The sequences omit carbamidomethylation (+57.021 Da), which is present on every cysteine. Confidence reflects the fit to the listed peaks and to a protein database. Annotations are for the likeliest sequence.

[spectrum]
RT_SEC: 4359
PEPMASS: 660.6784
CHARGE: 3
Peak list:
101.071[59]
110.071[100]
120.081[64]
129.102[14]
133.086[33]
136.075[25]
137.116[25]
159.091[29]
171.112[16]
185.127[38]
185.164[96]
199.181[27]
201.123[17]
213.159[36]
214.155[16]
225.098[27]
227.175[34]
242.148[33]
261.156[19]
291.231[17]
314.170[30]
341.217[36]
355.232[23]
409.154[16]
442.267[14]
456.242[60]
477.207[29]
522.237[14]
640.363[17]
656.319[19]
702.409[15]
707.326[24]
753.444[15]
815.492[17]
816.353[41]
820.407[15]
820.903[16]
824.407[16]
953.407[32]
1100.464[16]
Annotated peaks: 101.071: imm(Q), 110.071: imm(H), 120.081: imm(F), 185.127: y1+, 185.164: a2+, 199.181: int LL-CO, 213.159: b2+, 214.155: int LQ-CO, 227.175: int LL, 242.148: int LQ, 314.170: int LEA, 341.217: b3+, 355.232: int LQL, 456.242: y4+, 477.207: y8++, 656.319: y6+, 707.326: y12++, 816.353: y7+, 820.407: y14++, 820.903: y14++ M+1, 953.407: y8+, 1100.464: y9+
Best match: VLQLLLEAFHCAEPSSR[Label:13C(6)15N(4)] - near certain, 99%
Modified residues: a heavy SILAC label on R17 | Molecular formula: C81[13C]6H140N20[15N]4O26S | Precursor mass error: -2.0 ppm | Share of listed intensity explained: 71% | From protein: Nucleolar protein 9 (NOP9, Q86U38) | Precursor neutral mass: 1979.013 Da

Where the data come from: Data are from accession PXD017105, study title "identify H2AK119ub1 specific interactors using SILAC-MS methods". Organism(s): Homo sapiens. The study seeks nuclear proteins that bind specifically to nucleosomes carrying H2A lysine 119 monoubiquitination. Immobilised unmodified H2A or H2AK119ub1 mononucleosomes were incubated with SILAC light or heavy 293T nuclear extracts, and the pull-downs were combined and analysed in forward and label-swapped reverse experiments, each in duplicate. The sample: strain: HEK293T; material: nuclear extract pull-down; extract: mononucleosome pull-down, in-gel digest; bait: H2AK119ub1 mononucleosome and unmodified H2A mononucleosome mixed. The enzyme used for digestion was trypsin. Fragmentation: HCD; instrument: Q Exactive.